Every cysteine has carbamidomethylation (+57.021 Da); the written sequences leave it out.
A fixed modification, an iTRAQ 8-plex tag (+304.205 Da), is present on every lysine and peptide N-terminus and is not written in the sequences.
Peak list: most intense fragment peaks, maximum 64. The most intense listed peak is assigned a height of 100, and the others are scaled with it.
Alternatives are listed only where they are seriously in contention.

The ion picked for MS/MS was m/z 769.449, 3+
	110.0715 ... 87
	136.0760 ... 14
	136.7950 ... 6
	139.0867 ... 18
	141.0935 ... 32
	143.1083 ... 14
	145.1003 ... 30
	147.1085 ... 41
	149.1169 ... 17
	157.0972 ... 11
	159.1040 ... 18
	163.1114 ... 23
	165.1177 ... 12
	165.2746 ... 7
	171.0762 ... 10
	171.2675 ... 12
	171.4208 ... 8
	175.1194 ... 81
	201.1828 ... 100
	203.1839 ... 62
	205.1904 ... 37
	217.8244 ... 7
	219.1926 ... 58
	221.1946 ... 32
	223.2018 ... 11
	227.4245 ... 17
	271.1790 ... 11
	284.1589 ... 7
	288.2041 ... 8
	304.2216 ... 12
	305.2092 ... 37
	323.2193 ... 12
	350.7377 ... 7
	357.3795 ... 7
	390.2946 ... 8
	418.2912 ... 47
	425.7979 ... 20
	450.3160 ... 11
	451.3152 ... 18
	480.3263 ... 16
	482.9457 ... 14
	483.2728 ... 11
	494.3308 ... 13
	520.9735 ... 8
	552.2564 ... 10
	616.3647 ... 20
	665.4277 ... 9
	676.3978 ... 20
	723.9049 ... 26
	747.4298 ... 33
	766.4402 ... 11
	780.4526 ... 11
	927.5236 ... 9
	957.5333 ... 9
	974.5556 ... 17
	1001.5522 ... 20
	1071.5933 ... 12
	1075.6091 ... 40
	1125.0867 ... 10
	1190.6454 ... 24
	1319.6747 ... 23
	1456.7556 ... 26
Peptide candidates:
- LKHEDTNLASSTLLR | almost certain
Mods: only the fixed ones
Formula: C86[13C]14H172N28[15N]2O31
Calculated monoisotopic mass: 2305.3215 Da
Backbone bonds with an ion: 11 of 14
Observed mass: 2305.325 Da
Stretches of unproven order: S10-L13
Annotation:
	110.0715 ... 87 (imm. H)
	136.0760 ... 14 (?)
	136.7950 ... 6 (?)
	139.0867 ... 18 (?)
	141.0935 ... 32 (?)
	143.1083 ... 14 (?)
	145.1003 ... 30 (?)
	147.1085 ... 41 (?)
	149.1169 ... 17 (?)
	157.0972 ... 11 (?)
	159.1040 ... 18 (?)
	163.1114 ... 23 (?)
	165.1177 ... 12 (?)
	165.2746 ... 7 (?)
	171.0762 ... 10 (?)
	171.2675 ... 12 (?)
	171.4208 ... 8 (?)
	175.1194 ... 81 (y_1)
	201.1828 ... 100 (?)
	203.1839 ... 62 (?)
	205.1904 ... 37 (?)
	217.8244 ... 7 (?)
	219.1926 ... 58 (?)
	221.1946 ... 32 (?)
	223.2018 ... 11 (?)
	227.4245 ... 17 (?)
	271.1790 ... 11 (y_2-NH3)
	284.1589 ... 7 (?)
	288.2041 ... 8 (y_2)
	304.2216 ... 12 (?)
	305.2092 ... 37 (?)
	323.2193 ... 12 (?)
	350.7377 ... 7 (?)
	357.3795 ... 7 (?)
	390.2946 ... 8 (a_1)
	418.2912 ... 47 (b_1)
	425.7979 ... 20 (b_2++)
	450.3160 ... 11 (?)
	451.3152 ... 18 (?)
	480.3263 ... 16 (?)
	482.9457 ... 14 (?)
	483.2728 ... 11 (?)
	494.3308 ... 13 (b_3++)
	520.9735 ... 8 (?)
	552.2564 ... 10 (?)
	616.3647 ... 20 (b_5++)
	665.4277 ... 9 (?)
	676.3978 ... 20 (y_6)
	723.9049 ... 26 (b_7++)
	747.4298 ... 33 (y_7)
	766.4402 ... 11 (?)
	780.4526 ... 11 (b_8++)
	927.5236 ... 9 (?)
	957.5333 ... 9 (y_9-NH3)
	974.5556 ... 17 (y_9)
	1001.5522 ... 20 (b_13-NH3++)
	1071.5933 ... 12 (?)
	1075.6091 ... 40 (y_10)
	1125.0867 ... 10 (?)
	1190.6454 ... 24 (y_11)
	1319.6747 ... 23 (y_12)
	1456.7556 ... 26 (y_13)

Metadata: The sample analysed here came from Capra hircus. Conditions of this sample: strain: Anhui white goat; material: ovary; itraq mix: prepubertal and pubertal ovaries. Cleavage enzyme: trypsin. Acquisition instrument: Q Exactive HF.